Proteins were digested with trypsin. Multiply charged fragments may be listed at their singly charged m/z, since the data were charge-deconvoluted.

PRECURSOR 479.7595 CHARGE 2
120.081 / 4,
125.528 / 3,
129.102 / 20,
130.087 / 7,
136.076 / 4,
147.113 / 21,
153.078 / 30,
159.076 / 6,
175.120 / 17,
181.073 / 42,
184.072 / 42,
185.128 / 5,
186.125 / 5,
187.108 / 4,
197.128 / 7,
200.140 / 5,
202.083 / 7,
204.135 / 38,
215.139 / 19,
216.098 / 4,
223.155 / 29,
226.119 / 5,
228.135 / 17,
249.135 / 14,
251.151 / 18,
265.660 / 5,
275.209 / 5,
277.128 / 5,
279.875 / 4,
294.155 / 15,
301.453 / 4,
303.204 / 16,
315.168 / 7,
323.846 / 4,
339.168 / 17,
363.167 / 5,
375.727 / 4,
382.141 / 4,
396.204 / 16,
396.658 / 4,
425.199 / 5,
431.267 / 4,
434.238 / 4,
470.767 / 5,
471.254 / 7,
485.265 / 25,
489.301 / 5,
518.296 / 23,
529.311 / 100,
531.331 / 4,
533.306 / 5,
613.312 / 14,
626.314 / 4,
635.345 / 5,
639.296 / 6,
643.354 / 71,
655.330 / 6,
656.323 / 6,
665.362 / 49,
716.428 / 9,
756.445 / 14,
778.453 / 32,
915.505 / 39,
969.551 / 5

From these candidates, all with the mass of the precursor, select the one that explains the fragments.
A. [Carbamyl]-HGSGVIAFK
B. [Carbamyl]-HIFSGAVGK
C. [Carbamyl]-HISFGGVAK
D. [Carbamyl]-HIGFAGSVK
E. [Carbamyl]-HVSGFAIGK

It's B: [Carbamyl]-HIFSGAVGK. Matched b and y ion counts: 4 for A, 10 for B, 6 for C, 6 for D and 4 for E.

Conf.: high
Identified fragments: imm(F) at 120.081, y1-H2O at 129.102, y1-NH3 at 130.087, y1 at 147.113, a1 at 153.078, b1 at 181.073, y2-H2O at 186.125, y2-NH3 at 187.108, y2 at 204.135, int(SGA) at 216.098, int(GAV) at 228.135, b2 at 294.155, y3 at 303.204, int(SGAV) at 315.168, int(FSGA) at 363.167, y5 at 431.267, precursor-NH3++ at 471.254, y6 at 518.296, b6 at 656.323, y7 at 665.362, y8 at 778.453